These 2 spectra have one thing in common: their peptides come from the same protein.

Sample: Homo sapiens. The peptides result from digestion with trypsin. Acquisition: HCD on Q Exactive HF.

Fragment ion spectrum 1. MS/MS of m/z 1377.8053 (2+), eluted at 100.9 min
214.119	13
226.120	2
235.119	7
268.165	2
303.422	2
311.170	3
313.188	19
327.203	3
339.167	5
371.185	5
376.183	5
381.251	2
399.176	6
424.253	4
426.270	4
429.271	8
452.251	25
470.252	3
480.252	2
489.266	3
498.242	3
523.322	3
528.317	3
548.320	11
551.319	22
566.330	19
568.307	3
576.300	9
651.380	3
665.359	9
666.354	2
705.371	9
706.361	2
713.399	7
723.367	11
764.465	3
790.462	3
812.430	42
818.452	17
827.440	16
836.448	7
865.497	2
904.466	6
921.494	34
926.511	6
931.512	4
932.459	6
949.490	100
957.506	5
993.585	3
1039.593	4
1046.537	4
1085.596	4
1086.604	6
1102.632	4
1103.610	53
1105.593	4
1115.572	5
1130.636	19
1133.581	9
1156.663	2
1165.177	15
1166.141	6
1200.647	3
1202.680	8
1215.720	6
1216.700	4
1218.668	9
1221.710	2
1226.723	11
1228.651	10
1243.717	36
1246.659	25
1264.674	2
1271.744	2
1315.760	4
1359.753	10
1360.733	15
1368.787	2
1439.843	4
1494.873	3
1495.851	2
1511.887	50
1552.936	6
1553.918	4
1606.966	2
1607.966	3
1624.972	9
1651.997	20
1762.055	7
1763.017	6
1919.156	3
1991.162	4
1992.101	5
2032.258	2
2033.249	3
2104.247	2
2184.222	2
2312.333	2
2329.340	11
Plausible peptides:
1. VNVLPGALTQHIPVLVPGIIFSLNDK (99%)
Peaks accounted for: 214.119: b2, 226.120: internal PGA, 268.165: internal LPG, 313.188: b3, 327.203: internal NVL, 376.183: y3, 381.251: internal PGII, 426.270: b4, 489.266: y4, 523.322: b5, 528.317: internal PGIIF, 568.307: internal PGALTQ, 576.300: y5, 651.380: b7, 723.367: y6, 764.465: b8, 818.452: y7-H2O, 836.448: y7, 931.512: y8-H2O, 993.585: b10, 1085.596: y10-H2O, 1086.604: y10-NH3, 1103.610: y10, 1130.636: b11, 1156.663: y22-NH3^2+, 1165.177: y22^2+, 1202.680: y11, 1215.720: a12, 1221.710: y23^2+, 1243.717: b12, 1315.760: y12, 1368.787: parent-H2O^2+, 1439.843: b14, 1494.873: y14-NH3, 1511.887: y14, 1552.936: b15, 1606.966: y15-H2O, 1607.966: y15-NH3, 1624.972: y15, 1651.997: b16, 1762.055: y16, 1919.156: b19, 1991.162: y18, 2032.258: b20, 2033.249: b20 isotope, 2104.247: y19, 2312.333: y22-NH3, 2329.340: y22

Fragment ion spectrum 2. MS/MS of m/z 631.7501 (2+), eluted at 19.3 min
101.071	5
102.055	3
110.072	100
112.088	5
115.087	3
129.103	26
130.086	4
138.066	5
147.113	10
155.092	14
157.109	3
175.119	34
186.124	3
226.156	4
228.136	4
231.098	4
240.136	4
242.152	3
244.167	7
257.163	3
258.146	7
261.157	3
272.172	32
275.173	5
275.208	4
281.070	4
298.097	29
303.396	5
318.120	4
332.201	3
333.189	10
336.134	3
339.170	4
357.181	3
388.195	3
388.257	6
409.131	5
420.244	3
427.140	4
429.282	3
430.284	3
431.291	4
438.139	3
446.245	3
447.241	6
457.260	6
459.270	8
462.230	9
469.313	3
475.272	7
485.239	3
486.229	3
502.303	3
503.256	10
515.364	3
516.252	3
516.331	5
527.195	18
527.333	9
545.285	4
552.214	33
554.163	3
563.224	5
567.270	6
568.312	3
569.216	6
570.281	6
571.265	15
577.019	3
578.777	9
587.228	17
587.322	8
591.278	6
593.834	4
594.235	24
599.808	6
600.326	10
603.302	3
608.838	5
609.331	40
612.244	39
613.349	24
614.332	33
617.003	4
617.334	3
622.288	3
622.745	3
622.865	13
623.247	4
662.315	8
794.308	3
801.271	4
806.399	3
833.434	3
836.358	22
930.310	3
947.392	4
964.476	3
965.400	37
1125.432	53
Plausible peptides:
1. HC[Carbamidomethyl]EC[Propionamide]AEEGTR (90%)
Peaks accounted for: 102.055: Imm-E, 110.072: Imm-H, 112.088: Imm-R-NH3, 157.109: y1-H2O, 175.119: y1, 298.097: b2, 333.189: y3, 409.131: b3-H2O, 427.140: b3, 462.230: y4, 563.224: y9^2+, 591.278: y5, 622.745: parent-H2O^2+, 623.247: parent-H2O^2+ isotope, 662.315: y6, 801.271: b6, 836.358: y7, 930.310: b7, 947.392: y8-H2O, 965.400: y8, 1125.432: y9

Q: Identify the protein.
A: Cullin-associated NEDD8-dissociated protein 1 (CAND1, Q86VP6).

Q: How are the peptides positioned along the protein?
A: VNVLPGALTQHIPVLVPGIIFSLNDK (462-487), HCECAEEGTR (939-948).

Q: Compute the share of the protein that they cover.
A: Residue count: 36 covered of 1230 total (3%).